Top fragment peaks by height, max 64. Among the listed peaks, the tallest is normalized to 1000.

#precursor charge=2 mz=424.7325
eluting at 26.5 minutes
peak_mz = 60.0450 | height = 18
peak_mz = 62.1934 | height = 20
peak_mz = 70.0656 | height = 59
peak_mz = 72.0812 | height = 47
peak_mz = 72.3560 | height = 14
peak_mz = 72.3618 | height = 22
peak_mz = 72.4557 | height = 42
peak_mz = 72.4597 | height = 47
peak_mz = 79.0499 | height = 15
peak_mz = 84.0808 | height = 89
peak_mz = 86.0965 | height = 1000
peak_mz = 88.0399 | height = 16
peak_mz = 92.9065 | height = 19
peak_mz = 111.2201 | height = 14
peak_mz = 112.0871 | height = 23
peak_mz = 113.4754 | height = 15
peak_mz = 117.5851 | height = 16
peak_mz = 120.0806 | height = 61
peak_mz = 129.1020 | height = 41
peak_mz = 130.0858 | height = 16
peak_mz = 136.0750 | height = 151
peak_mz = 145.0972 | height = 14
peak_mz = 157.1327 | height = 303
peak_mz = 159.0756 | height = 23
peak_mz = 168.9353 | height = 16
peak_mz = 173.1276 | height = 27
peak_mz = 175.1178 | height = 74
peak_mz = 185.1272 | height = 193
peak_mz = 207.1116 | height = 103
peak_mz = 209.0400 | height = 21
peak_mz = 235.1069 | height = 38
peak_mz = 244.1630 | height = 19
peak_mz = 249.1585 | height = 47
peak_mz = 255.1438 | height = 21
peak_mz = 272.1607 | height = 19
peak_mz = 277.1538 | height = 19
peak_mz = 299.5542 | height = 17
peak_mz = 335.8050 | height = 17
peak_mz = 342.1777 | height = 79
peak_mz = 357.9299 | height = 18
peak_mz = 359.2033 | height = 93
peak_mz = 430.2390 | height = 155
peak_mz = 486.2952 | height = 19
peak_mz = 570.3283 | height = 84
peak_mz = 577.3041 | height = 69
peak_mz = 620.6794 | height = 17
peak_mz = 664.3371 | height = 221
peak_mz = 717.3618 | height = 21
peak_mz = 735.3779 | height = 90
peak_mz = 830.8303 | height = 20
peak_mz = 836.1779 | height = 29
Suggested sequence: LASFAPSR
ID confidence: near certain
Chemical formula: C38H61N11O11
Error: -5.6 ppm
Intensity explained: 73%
Bonds covered: 6 of 7
Source protein: Bifunctional IPC transferase and DIPP synthase (NITMOv2_0605, A0A0K2G7U2)
Position in protein: 171-178
Measured neutral mass: 847.450 Da
Stretches of unproven order: P6-S7
What each peak is: {"86.0965": "immonium L/I", "157.1327": "a(2)", "664.3371": "y(6)", "185.1272": "b(2)", "430.2390": "y(4)", "207.1116": "y(4)-NH3 2+", "359.2033": "y(3)", "735.3779": "y(7)", "342.1777": "y(3)-NH3", "175.1178": "y(1)", "577.3041": "y(5)", "120.0806": "immonium F", "70.0656": "immonium P", "235.1069": "int(SF)", "112.0871": "immonium R-NH3", "159.0756": "int(AS)", "717.3618": "y(7)-H2O", "272.1607": "b(3)", "244.1630": "a(3)", "60.0450": "immonium S"}

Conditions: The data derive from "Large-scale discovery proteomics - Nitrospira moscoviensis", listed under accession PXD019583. Sample origin: Nitrospira moscoviensis. Sample details: run type: fraction series; strain: M-1; genome: NZ_CP011801.1; material: cells; medium: NOB mineral salts medium with nitrite; setting: membrane bioreactor, steady state; extract: soluble protein fraction, high pH reversed-phase fractionated; fraction: high pH fraction 5. Proteins were subjected to digestion with trypsin. Instrument used: Q Exactive.